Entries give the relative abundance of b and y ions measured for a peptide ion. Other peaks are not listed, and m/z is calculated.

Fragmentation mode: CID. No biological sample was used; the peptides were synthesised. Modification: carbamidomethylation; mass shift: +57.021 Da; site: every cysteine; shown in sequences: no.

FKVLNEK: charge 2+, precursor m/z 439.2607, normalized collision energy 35
m/z 147.113 intensiteit 300 = y1
m/z 276.171 intensiteit 2800 = b2
m/z 366.208 intensiteit 1400 = b6²⁺
m/z 375.239 intensiteit 1100 = b3
m/z 390.198 intensiteit 700 = y3
m/z 488.323 intensiteit 400 = b4
m/z 503.282 intensiteit 2500 = y4
m/z 602.366 intensiteit 10000 = b5
m/z 730.446 intensiteit 600 = y6
m/z 731.409 intensiteit 500 = b6

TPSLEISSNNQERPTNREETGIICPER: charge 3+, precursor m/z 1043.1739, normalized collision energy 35
m/z 401.214 intensiteit 769 = y3
m/z 674.329 intensiteit 1538 = y5
m/z 728.383 intensiteit 1538 = b7
m/z 827.905 intensiteit 1538 = b15²⁺
m/z 836.410 intensiteit 6154 = y14²⁺
m/z 844.435 intensiteit 1538 = y7
m/z 884.927 intensiteit 2308 = b16²⁺
m/z 914.460 intensiteit 10000 = y15²⁺
m/z 945.482 intensiteit 5385 = y8
m/z 962.977 intensiteit 1538 = b17²⁺
m/z 978.981 intensiteit 4615 = y16²⁺
m/z 1027.499 intensiteit 2308 = b18²⁺
m/z 1074.525 intensiteit 1538 = y9
m/z 1092.020 intensiteit 2308 = b19²⁺
m/z 1171.559 intensiteit 1538 = b11
m/z 1203.567 intensiteit 1538 = y10
m/z 1227.596 intensiteit 2308 = b22²⁺
m/z 1244.086 intensiteit 769 = y21²⁺
m/z 1284.138 intensiteit 2308 = b23²⁺
m/z 1300.602 intensiteit 1538 = b12
m/z 1364.154 intensiteit 1538 = b24²⁺
m/z 1365.149 intensiteit 1538 = y23²⁺
m/z 1412.680 intensiteit 769 = b25²⁺
m/z 1456.703 intensiteit 4615 = b13
m/z 1465.207 intensiteit 769 = y25²⁺
m/z 1477.201 intensiteit 6923 = b26²⁺

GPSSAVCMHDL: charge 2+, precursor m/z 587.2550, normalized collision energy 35
m/z 242.114 intensiteit 800 = b3
m/z 247.129 intensiteit 400 = y2
m/z 329.146 intensiteit 500 = b4
m/z 338.133 intensiteit 200 = y5²⁺
m/z 384.188 intensiteit 2200 = y3
m/z 387.667 intensiteit 200 = y6²⁺
m/z 400.183 intensiteit 1400 = b5
m/z 423.186 intensiteit 200 = y7²⁺
m/z 464.194 intensiteit 800 = b9²⁺
m/z 466.702 intensiteit 200 = y8²⁺
m/z 499.251 intensiteit 1801 = b6
m/z 510.218 intensiteit 600 = y9²⁺
m/z 515.228 intensiteit 2000 = y4
m/z 521.708 intensiteit 2600 = b10²⁺
m/z 558.744 intensiteit 1801 = y10²⁺
m/z 659.282 intensiteit 800 = b7
m/z 675.259 intensiteit 9102 = y5
m/z 774.327 intensiteit 10000 = y6
m/z 790.322 intensiteit 700 = b8
m/z 845.364 intensiteit 3899 = y7
m/z 927.381 intensiteit 700 = b9
m/z 932.396 intensiteit 2900 = y8
m/z 1019.428 intensiteit 2500 = y9
m/z 1042.408 intensiteit 100 = b10

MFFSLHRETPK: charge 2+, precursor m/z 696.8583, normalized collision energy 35
m/z 244.166 intensiteit 2700 = y2
m/z 279.116 intensiteit 1100 = b2
m/z 315.682 intensiteit 200 = y5²⁺
m/z 345.213 intensiteit 900 = y3
m/z 382.183 intensiteit 500 = b6²⁺
m/z 384.212 intensiteit 100 = y6²⁺
m/z 426.185 intensiteit 1000 = b3
m/z 440.754 intensiteit 400 = y7²⁺
m/z 460.234 intensiteit 200 = b7²⁺
m/z 474.256 intensiteit 500 = y4
m/z 484.270 intensiteit 1899 = y8²⁺
m/z 513.217 intensiteit 800 = b4
m/z 524.755 intensiteit 800 = b8²⁺
m/z 557.804 intensiteit 5400 = y9²⁺
m/z 575.279 intensiteit 1899 = b9²⁺
m/z 623.805 intensiteit 2200 = b10²⁺
m/z 626.301 intensiteit 700 = b5
m/z 630.357 intensiteit 2900 = y5
m/z 631.338 intensiteit 2600 = y10²⁺
m/z 763.360 intensiteit 1801 = b6
m/z 767.416 intensiteit 5200 = y6
m/z 880.500 intensiteit 2200 = y7
m/z 919.461 intensiteit 900 = b7
m/z 967.532 intensiteit 2200 = y8
m/z 1048.503 intensiteit 2500 = b8
m/z 1114.600 intensiteit 1801 = y9
m/z 1149.551 intensiteit 10000 = b9
m/z 1261.669 intensiteit 200 = y10

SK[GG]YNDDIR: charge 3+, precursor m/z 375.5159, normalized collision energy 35
m/z 165.592 intensiteit 600 = b2²⁺
m/z 175.119 intensiteit 1899 = y1
m/z 202.119 intensiteit 300 = y3²⁺
m/z 247.124 intensiteit 500 = b3²⁺
m/z 259.632 intensiteit 1400 = y4²⁺
m/z 288.203 intensiteit 10000 = y2
m/z 304.145 intensiteit 1400 = b4²⁺
m/z 316.654 intensiteit 2100 = y5²⁺
m/z 330.177 intensiteit 5000 = b2
m/z 361.659 intensiteit 7798 = b5²⁺
m/z 398.185 intensiteit 7300 = y6²⁺
m/z 403.230 intensiteit 8501 = y3
m/z 419.172 intensiteit 5698 = b6²⁺
m/z 475.714 intensiteit 200 = b7²⁺
m/z 493.241 intensiteit 1700 = b3
m/z 518.257 intensiteit 6099 = y4
m/z 519.254 intensiteit 1600 = y7²⁺
m/z 607.283 intensiteit 800 = b4
m/z 632.300 intensiteit 1000 = y5
m/z 722.310 intensiteit 400 = b5
m/z 795.363 intensiteit 200 = y6
m/z 837.337 intensiteit 200 = b6

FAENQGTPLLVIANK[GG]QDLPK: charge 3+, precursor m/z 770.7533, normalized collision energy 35
m/z 219.113 intensiteit 300 = b2
m/z 244.166 intensiteit 1899 = y2
m/z 348.155 intensiteit 900 = b3
m/z 357.250 intensiteit 1600 = y3
m/z 421.740 intensiteit 200 = y6²⁺
m/z 462.198 intensiteit 1000 = b4
m/z 472.277 intensiteit 900 = y4
m/z 478.762 intensiteit 400 = y7²⁺
m/z 514.280 intensiteit 1300 = y8²⁺
m/z 570.822 intensiteit 1100 = y9²⁺
m/z 590.257 intensiteit 2600 = b5
m/z 600.335 intensiteit 1700 = y5
m/z 620.356 intensiteit 1100 = y10²⁺
m/z 647.278 intensiteit 300 = b6
m/z 676.898 intensiteit 600 = y11²⁺
m/z 733.440 intensiteit 900 = y12²⁺
m/z 748.326 intensiteit 1700 = b7
m/z 781.967 intensiteit 4299 = y13²⁺
m/z 832.491 intensiteit 3201 = y14²⁺
m/z 842.473 intensiteit 1000 = y6
m/z 845.379 intensiteit 200 = b8
m/z 855.962 intensiteit 1700 = b15²⁺
m/z 861.001 intensiteit 10000 = y15²⁺
m/z 919.992 intensiteit 200 = b16²⁺
m/z 925.031 intensiteit 2100 = y16²⁺
m/z 956.516 intensiteit 3000 = y7
m/z 958.463 intensiteit 800 = b9
m/z 977.505 intensiteit 1899 = b17²⁺
m/z 982.052 intensiteit 4600 = y17²⁺
m/z 1027.553 intensiteit 3701 = y8
m/z 1034.047 intensiteit 1000 = b18²⁺
m/z 1046.573 intensiteit 7100 = y18²⁺
m/z 1071.547 intensiteit 900 = b10
m/z 1082.092 intensiteit 400 = y19²⁺
m/z 1082.573 intensiteit 600 = b19²⁺
m/z 1140.637 intensiteit 2000 = y9
m/z 1170.615 intensiteit 1100 = b11
m/z 1239.706 intensiteit 800 = y10
m/z 1283.699 intensiteit 300 = b12
m/z 1352.790 intensiteit 200 = y11
m/z 1354.737 intensiteit 200 = b13
m/z 1562.927 intensiteit 300 = y13
m/z 1720.996 intensiteit 100 = y15

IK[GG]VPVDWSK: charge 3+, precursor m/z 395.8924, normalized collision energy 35
m/z 210.616 intensiteit 200 = y3²⁺
m/z 228.152 intensiteit 500 = b3²⁺
m/z 234.145 intensiteit 300 = y2
m/z 268.129 intensiteit 1100 = y4²⁺
m/z 276.679 intensiteit 1700 = b4²⁺
m/z 326.213 intensiteit 2400 = b5²⁺
m/z 356.229 intensiteit 1200 = b2
m/z 366.190 intensiteit 5601 = y6²⁺
m/z 383.727 intensiteit 1600 = b6²⁺
m/z 415.724 intensiteit 600 = y7²⁺
m/z 420.224 intensiteit 1500 = y3
m/z 455.298 intensiteit 2200 = b3
m/z 476.766 intensiteit 100 = b7²⁺
m/z 520.282 intensiteit 200 = b8²⁺
m/z 535.251 intensiteit 10000 = y4
m/z 536.793 intensiteit 700 = y8²⁺
m/z 552.350 intensiteit 1100 = b4
m/z 634.320 intensiteit 500 = y5
m/z 651.419 intensiteit 500 = b5
m/z 731.372 intensiteit 1000 = y6
m/z 766.446 intensiteit 100 = b6

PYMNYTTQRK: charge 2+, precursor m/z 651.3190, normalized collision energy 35
m/z 261.123 intensiteit 4199 = b2
m/z 303.214 intensiteit 700 = y2
m/z 392.164 intensiteit 1200 = b3
m/z 398.719 intensiteit 200 = y6²⁺
m/z 431.272 intensiteit 800 = y3
m/z 455.741 intensiteit 500 = y7²⁺
m/z 506.207 intensiteit 1700 = b4
m/z 521.261 intensiteit 5098 = y8²⁺
m/z 532.320 intensiteit 2500 = y4
m/z 578.266 intensiteit 3301 = b9²⁺
m/z 602.793 intensiteit 5000 = y9²⁺
m/z 633.368 intensiteit 10000 = y5
m/z 669.270 intensiteit 1300 = b5
m/z 770.318 intensiteit 500 = b6
m/z 796.431 intensiteit 3999 = y6
m/z 871.365 intensiteit 200 = b7
m/z 910.474 intensiteit 6201 = y7
m/z 999.424 intensiteit 400 = b8
m/z 1041.515 intensiteit 7100 = y8
m/z 1155.525 intensiteit 900 = b9
m/z 1204.578 intensiteit 900 = y9

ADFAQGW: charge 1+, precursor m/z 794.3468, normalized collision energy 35
m/z 262.119 intensiteit 200 = y2
m/z 334.140 intensiteit 1600 = b3
m/z 390.177 intensiteit 2300 = y3
m/z 405.177 intensiteit 2600 = b4
m/z 461.214 intensiteit 800 = y4
m/z 533.235 intensiteit 10000 = b5
m/z 590.257 intensiteit 7900 = b6
m/z 608.283 intensiteit 2200 = y5
m/z 723.310 intensiteit 100 = y6

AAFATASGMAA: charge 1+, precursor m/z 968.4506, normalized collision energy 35
m/z 436.186 intensiteit 200 = y5
m/z 507.223 intensiteit 300 = y6
m/z 533.272 intensiteit 500 = b6
m/z 608.271 intensiteit 400 = y7
m/z 620.304 intensiteit 600 = b7
m/z 677.325 intensiteit 1000 = b8
m/z 679.308 intensiteit 400 = y8
m/z 808.366 intensiteit 5801 = b9
m/z 826.376 intensiteit 500 = y9
m/z 879.403 intensiteit 10000 = b10
m/z 897.413 intensiteit 200 = y10

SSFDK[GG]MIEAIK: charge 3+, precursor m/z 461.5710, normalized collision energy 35
m/z 147.113 intensiteit 800 = y1
m/z 175.071 intensiteit 800 = b2
m/z 230.642 intensiteit 100 = y4²⁺
m/z 260.197 intensiteit 400 = y2
m/z 287.184 intensiteit 1000 = y5²⁺
m/z 322.140 intensiteit 200 = b3
m/z 331.234 intensiteit 1500 = y3
m/z 340.156 intensiteit 400 = b5²⁺
m/z 352.704 intensiteit 500 = y6²⁺
m/z 405.676 intensiteit 900 = b6²⁺
m/z 437.167 intensiteit 1400 = b4
m/z 473.773 intensiteit 1200 = y7²⁺
m/z 526.740 intensiteit 300 = b8²⁺
m/z 531.287 intensiteit 800 = y8²⁺
m/z 562.258 intensiteit 500 = b9²⁺
m/z 573.361 intensiteit 3999 = y5
m/z 604.821 intensiteit 10000 = y9²⁺
m/z 618.800 intensiteit 800 = b10²⁺
m/z 648.337 intensiteit 700 = y10²⁺
m/z 679.305 intensiteit 400 = b5
m/z 704.401 intensiteit 800 = y6
m/z 810.345 intensiteit 1300 = b6
m/z 1123.509 intensiteit 100 = b9

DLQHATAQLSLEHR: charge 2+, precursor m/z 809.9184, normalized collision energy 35
m/z 312.178 intensiteit 2200 = y2
m/z 357.177 intensiteit 300 = b3
m/z 433.212 intensiteit 100 = b8²⁺
m/z 441.220 intensiteit 1100 = y3
m/z 441.743 intensiteit 200 = y7²⁺
m/z 477.262 intensiteit 300 = y8²⁺
m/z 494.236 intensiteit 1801 = b4
m/z 533.270 intensiteit 100 = b10²⁺
m/z 554.305 intensiteit 1400 = y4
m/z 563.304 intensiteit 400 = y10²⁺
m/z 565.273 intensiteit 3701 = b5
m/z 631.834 intensiteit 7300 = y11²⁺
m/z 641.337 intensiteit 3899 = y5
m/z 666.321 intensiteit 1801 = b6
m/z 695.863 intensiteit 1100 = y12²⁺
m/z 722.863 intensiteit 400 = b13²⁺
m/z 737.358 intensiteit 1300 = b7
m/z 752.405 intensiteit 6001 = y13²⁺
m/z 754.421 intensiteit 3401 = y6
m/z 865.416 intensiteit 2500 = b8
m/z 882.479 intensiteit 3501 = y7
m/z 953.516 intensiteit 4600 = y8
m/z 978.500 intensiteit 2300 = b9
m/z 1054.564 intensiteit 10000 = y9
m/z 1065.532 intensiteit 700 = b10
m/z 1125.601 intensiteit 7202 = y10
m/z 1178.616 intensiteit 500 = b11
m/z 1262.660 intensiteit 2600 = y11
m/z 1307.659 intensiteit 2500 = b12
m/z 1444.718 intensiteit 1000 = b13

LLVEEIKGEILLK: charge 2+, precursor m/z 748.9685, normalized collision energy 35
m/z 227.175 intensiteit 700 = b2
m/z 260.197 intensiteit 800 = y2
m/z 326.244 intensiteit 500 = b3
m/z 373.281 intensiteit 900 = y3
m/z 413.258 intensiteit 200 = b7²⁺
m/z 455.286 intensiteit 600 = b4
m/z 457.308 intensiteit 300 = y8²⁺
m/z 486.365 intensiteit 1899 = y4
m/z 506.290 intensiteit 200 = b9²⁺
m/z 521.829 intensiteit 300 = y9²⁺
m/z 562.832 intensiteit 300 = b10²⁺
m/z 584.329 intensiteit 2300 = b5
m/z 586.350 intensiteit 1400 = y10²⁺
m/z 615.408 intensiteit 800 = y5
m/z 619.374 intensiteit 500 = b11²⁺
m/z 635.884 intensiteit 10000 = y11²⁺
m/z 672.429 intensiteit 8501 = y6
m/z 675.916 intensiteit 200 = b12²⁺
m/z 692.427 intensiteit 2200 = y12²⁺
m/z 697.413 intensiteit 2600 = b6
m/z 800.524 intensiteit 4700 = y7
m/z 825.508 intensiteit 400 = b7
m/z 882.529 intensiteit 400 = b8
m/z 913.608 intensiteit 3701 = y8
m/z 1011.572 intensiteit 2300 = b9
m/z 1042.651 intensiteit 3201 = y9
m/z 1124.656 intensiteit 2600 = b10
m/z 1171.693 intensiteit 3000 = y10
m/z 1237.740 intensiteit 2900 = b11
m/z 1270.762 intensiteit 2100 = y11
m/z 1350.824 intensiteit 1899 = b12

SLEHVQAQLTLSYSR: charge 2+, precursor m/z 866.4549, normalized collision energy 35
m/z 262.151 intensiteit 100 = y2
m/z 330.166 intensiteit 100 = b3
m/z 425.214 intensiteit 600 = y3
m/z 467.225 intensiteit 1899 = b4
m/z 512.246 intensiteit 2200 = y4
m/z 519.783 intensiteit 200 = y9²⁺
m/z 554.293 intensiteit 200 = b10²⁺
m/z 566.293 intensiteit 3701 = b5
m/z 583.812 intensiteit 200 = y10²⁺
m/z 625.330 intensiteit 1300 = y5
m/z 694.352 intensiteit 2200 = b6
m/z 701.875 intensiteit 5698 = y12²⁺
m/z 726.378 intensiteit 2600 = y6
m/z 735.883 intensiteit 200 = b13²⁺
m/z 765.389 intensiteit 1700 = b7
m/z 766.397 intensiteit 2100 = y13²⁺
m/z 779.399 intensiteit 100 = b14²⁺
m/z 822.939 intensiteit 400 = y14²⁺
m/z 839.462 intensiteit 2300 = y7
m/z 893.448 intensiteit 1200 = b8
m/z 967.521 intensiteit 3101 = y8
m/z 1006.532 intensiteit 1500 = b9
m/z 1038.558 intensiteit 4600 = y9
m/z 1107.579 intensiteit 700 = b10
m/z 1166.616 intensiteit 10000 = y10
m/z 1220.663 intensiteit 900 = b11
m/z 1265.685 intensiteit 3899 = y11
m/z 1307.695 intensiteit 500 = b12
m/z 1402.744 intensiteit 400 = y12
m/z 1470.759 intensiteit 100 = b13
m/z 1531.786 intensiteit 100 = y13
m/z 1557.791 intensiteit 300 = b14